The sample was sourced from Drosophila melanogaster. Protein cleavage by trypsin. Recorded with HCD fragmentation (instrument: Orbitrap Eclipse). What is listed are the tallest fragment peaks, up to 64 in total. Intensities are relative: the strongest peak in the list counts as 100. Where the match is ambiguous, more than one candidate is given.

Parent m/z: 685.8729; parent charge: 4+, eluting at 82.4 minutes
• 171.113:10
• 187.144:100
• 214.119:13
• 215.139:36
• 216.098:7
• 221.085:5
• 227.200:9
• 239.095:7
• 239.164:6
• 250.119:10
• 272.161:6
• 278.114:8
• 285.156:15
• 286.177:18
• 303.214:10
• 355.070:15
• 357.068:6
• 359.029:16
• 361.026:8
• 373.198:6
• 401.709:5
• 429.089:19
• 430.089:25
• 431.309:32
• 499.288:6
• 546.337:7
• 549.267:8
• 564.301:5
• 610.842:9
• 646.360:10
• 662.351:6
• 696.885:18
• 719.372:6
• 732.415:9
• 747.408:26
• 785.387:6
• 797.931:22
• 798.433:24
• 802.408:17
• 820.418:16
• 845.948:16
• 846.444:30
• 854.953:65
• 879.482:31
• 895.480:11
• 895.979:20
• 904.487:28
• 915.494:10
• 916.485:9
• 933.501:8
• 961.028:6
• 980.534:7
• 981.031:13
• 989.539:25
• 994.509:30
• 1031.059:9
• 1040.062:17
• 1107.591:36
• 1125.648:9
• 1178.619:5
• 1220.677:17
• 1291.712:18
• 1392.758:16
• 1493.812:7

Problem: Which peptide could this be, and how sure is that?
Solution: {"TIAVNYTGLVNTTTAILDFWDKRK": 0.99}

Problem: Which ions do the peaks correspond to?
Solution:
303.21	y2 +RK
431.31	y3 +K
546.34	y4 +D
732.42	y5 +W
879.48	y6 +F
994.51	y7 +D
1107.59	y8 +L
1220.68	y9 +I
610.84	y9(2+)
1291.71	y10 +A
646.36	y10(2+)
1392.76	y11 +T
696.89	y11(2+)
1493.81	y12 +T
747.41	y12(2+)
797.93	y13(2+) +T
854.95	y14(2+) +N
904.49	y15(2+) +V
961.03	y16(2+) +L
989.54	y17(2+) +G
1040.06	y18(2+) +T
1178.62	y20(2+) +NY
215.14	b2 +TI
286.18	b3 +A
499.29	b5 +VN
662.35	b6 +Y
820.42	b8 +TG
933.50	b9 +L
845.95	y14-H2O(2+)
846.44	y14-NH3(2+)
895.48	y15-H2O(2+)
895.98	y15-NH3(2+)
980.53	y17-H2O(2+)
981.03	y17-NH3(2+)
1031.06	y18-H2O(2+)
802.41	b8-H2O
915.49	b9-H2O
916.49	b9-NH3
187.14	a2
171.11	internal AV
214.12	internal VN
216.10	internal NT
250.12	internal NY-CO
272.16	internal TGL
278.11	internal NY
285.16	internal AVN
798.43	y13(2+) iso1

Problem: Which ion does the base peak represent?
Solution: At m/z 187.144: a2, corresponding to the first 2 residues (TI), charge 1+, minus CO.

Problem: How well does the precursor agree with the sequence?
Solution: Since the calculated m/z is 685.8722, the error works out to +1.1 ppm.

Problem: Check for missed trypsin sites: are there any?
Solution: Cleavage was missed after K22 and R23, for a total of 2.

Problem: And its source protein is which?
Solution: Alcohol dehydrogenase (Adh, P00334), residues 105 to 128 (not unique: other genes encoding it, 1).